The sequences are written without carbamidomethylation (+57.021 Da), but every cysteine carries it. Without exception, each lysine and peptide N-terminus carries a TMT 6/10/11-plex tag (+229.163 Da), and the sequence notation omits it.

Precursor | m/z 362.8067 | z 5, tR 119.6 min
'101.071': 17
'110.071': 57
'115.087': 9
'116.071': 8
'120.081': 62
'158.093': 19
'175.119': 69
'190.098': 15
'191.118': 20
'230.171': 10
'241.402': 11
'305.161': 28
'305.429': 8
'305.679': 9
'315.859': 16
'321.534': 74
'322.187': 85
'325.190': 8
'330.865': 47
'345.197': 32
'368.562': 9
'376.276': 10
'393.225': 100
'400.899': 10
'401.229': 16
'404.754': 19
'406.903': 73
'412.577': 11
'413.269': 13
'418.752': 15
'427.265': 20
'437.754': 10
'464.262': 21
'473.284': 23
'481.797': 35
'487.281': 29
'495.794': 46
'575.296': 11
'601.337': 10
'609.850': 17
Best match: DRRPVHLDQAAFR - 0.99
Chemical formula: C76[13C]4H129N26[15N]O21
Precursor mass error: +0.6 ppm
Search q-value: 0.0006
Protein's organism: Mus musculus
Residues the ladder does not order: R2-V5
Peak identities:
'101.071': 17 [Q immonium]
'110.071': 57 [H immonium]
'115.087': 9 [?]
'116.071': 8 [?]
'120.081': 62 [F immonium]
'158.093': 19 [y1-NH3]
'175.119': 69 [y1]
'190.098': 15 [?]
'191.118': 20 [?]
'230.171': 10 [cleaved tag]
'241.402': 11 [?]
'305.161': 28 [y2-NH3]
'305.429': 8 [?]
'305.679': 9 [?]
'315.859': 16 [?]
'321.534': 74 [?]
'322.187': 85 [y2]
'325.190': 8 [?]
'330.865': 47 [b6^3]
'345.197': 32 [b1]
'368.562': 9 [b7^3]
'376.276': 10 [?]
'393.225': 100 [y3]
'400.899': 10 [?]
'401.229': 16 [?]
'404.754': 19 [?]
'406.903': 73 [b8^3]
'412.577': 11 [?]
'413.269': 13 [?]
'418.752': 15 [b5-NH3^2]
'427.265': 20 [b5^2]
'437.754': 10 [?]
'464.262': 21 [y4]
'473.284': 23 [?]
'481.797': 35 [?]
'487.281': 29 [b6-NH3^2]
'495.794': 46 [b6^2]
'575.296': 11 [y5-NH3]
'601.337': 10 [b8-NH3^2]
'609.850': 17 [b8^2]

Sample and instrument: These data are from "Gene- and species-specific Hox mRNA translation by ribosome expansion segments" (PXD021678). Organism(s): Mus musculus. Conditions of this sample: strain: C3H/10T1/2; material: cell lysate; extract: 4xS1m aptamer RNA pulldown, RNase A eluate. Protein cleavage by trypsin. The fragmentation method was HCD, and the measurements were made on LTQ Orbitrap Elite.